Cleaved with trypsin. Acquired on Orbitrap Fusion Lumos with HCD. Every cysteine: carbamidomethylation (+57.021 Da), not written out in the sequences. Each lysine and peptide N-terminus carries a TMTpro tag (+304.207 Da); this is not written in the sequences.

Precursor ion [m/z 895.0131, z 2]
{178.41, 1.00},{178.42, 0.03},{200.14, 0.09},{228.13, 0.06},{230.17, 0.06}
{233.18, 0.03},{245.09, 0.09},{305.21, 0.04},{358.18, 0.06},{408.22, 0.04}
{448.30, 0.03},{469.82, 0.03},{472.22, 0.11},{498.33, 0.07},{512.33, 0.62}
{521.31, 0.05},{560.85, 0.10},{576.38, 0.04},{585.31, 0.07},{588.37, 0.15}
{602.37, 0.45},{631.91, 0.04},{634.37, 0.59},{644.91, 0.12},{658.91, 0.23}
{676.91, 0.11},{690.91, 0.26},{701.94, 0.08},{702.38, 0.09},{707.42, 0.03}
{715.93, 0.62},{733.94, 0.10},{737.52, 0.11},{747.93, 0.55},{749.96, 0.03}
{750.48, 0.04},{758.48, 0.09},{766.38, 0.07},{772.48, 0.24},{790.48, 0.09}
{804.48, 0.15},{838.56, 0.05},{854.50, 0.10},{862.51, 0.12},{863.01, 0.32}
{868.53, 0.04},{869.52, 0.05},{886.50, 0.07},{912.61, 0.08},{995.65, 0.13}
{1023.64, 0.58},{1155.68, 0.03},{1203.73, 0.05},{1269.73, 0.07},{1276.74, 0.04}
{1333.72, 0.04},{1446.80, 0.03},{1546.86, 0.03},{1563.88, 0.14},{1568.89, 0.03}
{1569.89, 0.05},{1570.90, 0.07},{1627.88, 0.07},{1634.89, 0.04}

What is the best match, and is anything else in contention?
1) KTGQPM[+15.9949]INLY [99%]

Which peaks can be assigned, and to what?
766.38 → y6
737.52 → b1
838.56 → b2
1023.64 → b4
560.85 → b5 2+
634.37 → b6 2+
690.91 → b7 2+
747.93 → b8 2+
804.48 → b9 2+
702.38 → y6-CH4SO
1203.73 → b6-CH4SO
995.65 → a4
863.01 → precursor-CH4SO 2+
886.50 → precursor-NH3 2+
358.18 → int. PM[+15.9949]I
472.22 → int. PM[+15.9949]IN
585.31 → int. PM[+15.9949]INL
305.21 → whole tag

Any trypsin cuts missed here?
n = 1; after K1.

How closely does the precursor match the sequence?
The expected m/z is 895.0123, making the error +0.9 ppm.

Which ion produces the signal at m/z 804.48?
The m/z 804.48 peak is b9 2+, meaning the first 9 residues (KTGQPMINL), charge 2+.

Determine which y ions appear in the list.
y6.